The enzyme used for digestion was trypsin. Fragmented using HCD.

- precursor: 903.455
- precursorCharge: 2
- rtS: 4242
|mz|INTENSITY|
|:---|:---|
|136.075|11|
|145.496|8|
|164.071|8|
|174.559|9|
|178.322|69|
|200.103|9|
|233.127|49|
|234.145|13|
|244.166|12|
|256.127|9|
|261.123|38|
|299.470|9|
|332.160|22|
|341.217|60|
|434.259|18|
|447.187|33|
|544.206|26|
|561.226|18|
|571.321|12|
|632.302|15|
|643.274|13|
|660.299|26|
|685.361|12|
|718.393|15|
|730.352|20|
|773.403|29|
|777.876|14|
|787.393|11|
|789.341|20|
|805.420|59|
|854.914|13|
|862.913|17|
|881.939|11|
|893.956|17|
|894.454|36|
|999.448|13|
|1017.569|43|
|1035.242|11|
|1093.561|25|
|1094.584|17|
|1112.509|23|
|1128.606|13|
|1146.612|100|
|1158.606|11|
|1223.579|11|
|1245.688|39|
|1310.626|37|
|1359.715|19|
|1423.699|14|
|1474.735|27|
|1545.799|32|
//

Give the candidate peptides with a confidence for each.
PYADNVELVSFHSISK
ID confidence: firm

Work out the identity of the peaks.
ion	m/z
y2	234.145
y4	434.259
y5	571.321
y6	718.393
y7	805.420
y9	1017.569
y10	1146.612
y11	1245.688
y12	1359.715
y13	1474.735
y14	1545.799
y14++	773.403
y15++	854.914
b2	261.123
b3	332.160
b4	447.187
b5	561.226
b6	660.299
b7	789.341
b13++	730.352
y10-H2O	1128.606
b5-NH3	544.206
b6-NH3	643.274
b14-H2O++	777.876
a2	233.127
a6	632.302
p-H2O++	894.454
Y immonium	136.075

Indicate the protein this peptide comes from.
Glutamate pyruvate transaminase (FGENESH: predicted gene_10.293, A0A0K3CM97, Rhodotorula toruloides), residues 336 to 351; the same sequence is also encoded elsewhere (other genes: 3).

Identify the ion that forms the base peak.
The m/z 1146.612 peak is y10, meaning the last 10 residues (ELVSFHSISK), charge 1+.

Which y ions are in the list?
y2, y4, y5, y6, y7, y9, y10, y11, y12, y13, y14 and y15.

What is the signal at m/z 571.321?
m/z 571.321 is labelled y5, which refers to the last 5 residues (HSISK), charge 1+.